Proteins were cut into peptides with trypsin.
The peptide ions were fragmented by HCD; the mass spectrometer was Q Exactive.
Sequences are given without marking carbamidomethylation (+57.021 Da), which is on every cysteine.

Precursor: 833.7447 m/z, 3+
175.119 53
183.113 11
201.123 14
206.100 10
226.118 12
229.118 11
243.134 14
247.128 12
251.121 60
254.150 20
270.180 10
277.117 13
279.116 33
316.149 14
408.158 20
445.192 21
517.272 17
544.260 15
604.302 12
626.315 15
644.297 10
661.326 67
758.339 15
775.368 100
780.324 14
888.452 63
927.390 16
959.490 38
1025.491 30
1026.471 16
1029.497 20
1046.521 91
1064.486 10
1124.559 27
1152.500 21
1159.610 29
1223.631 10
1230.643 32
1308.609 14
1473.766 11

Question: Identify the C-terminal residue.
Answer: Arginine, i.e. R.

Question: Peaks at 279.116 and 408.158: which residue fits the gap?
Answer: A gap of 129.042 fits glutamate (E), residue mass 129.043.

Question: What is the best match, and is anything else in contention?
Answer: MFESLGDFVGSVAISALNGSNLDR
Probability correct: 0.99

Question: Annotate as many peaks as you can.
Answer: 175.12 = y1; 183.11 = int(SL-H2O); 201.12 = int(SL); 229.12 = int(LD); 251.12 = a2; 277.12 = int(FE); 279.12 = b2; 408.16 = b3; 517.27 = y4; 604.30 = y5; 644.30 = y6-NH3; 661.33 = y6; 758.34 = y7-NH3; 775.37 = y7; 780.32 = b7; 888.45 = y8; 927.39 = b8; 959.49 = y9; 1029.50 = y10-NH3; 1046.52 = y10; 1152.50 = b11-H2O; 1159.61 = y11; 1230.64 = y12; 1473.77 = y15

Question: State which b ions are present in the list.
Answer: b2, b3, b7 and b8.